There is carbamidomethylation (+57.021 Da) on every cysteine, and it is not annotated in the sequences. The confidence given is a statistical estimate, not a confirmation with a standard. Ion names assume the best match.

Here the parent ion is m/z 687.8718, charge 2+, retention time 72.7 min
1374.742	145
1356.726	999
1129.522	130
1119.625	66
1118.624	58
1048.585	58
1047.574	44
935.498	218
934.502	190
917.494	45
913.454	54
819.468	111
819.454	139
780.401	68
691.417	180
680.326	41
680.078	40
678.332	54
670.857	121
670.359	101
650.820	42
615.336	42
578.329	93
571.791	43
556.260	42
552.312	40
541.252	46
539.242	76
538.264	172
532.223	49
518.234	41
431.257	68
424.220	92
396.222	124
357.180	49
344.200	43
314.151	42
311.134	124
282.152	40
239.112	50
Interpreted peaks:
935.498,y8 iso1
934.502,y8
691.417,y6
538.264,b5-H2O
1374.742,prec
311.134,b3-NH3
819.468,y7
578.329,y5
424.220,b4-NH3
539.242,b5-NH3
431.257,y4
780.401,b7-NH3
1119.625,y10 iso1
1118.624,y10
239.112,b2-H2O
1047.574,y9
615.336,y11-NH3^2+
Assignment: QQALDQIFGNLK
Reliability: almost certain, 99%
PTMs: none
Monoisotopic mass: 1373.7303 Da
Mass error: -0.9 ppm
Backbone bonds with an ion: 7 of 11
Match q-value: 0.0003
Observed mass: 1373.729 Da
Stretches of unproven order: G9-K12

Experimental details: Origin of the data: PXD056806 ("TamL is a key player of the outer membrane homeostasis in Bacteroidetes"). Species sampled: Flavobacterium johnsoniae. Sample details: medium: CYE medium. Cleaved with trypsin. Analysis was carried out on timsTOF Pro.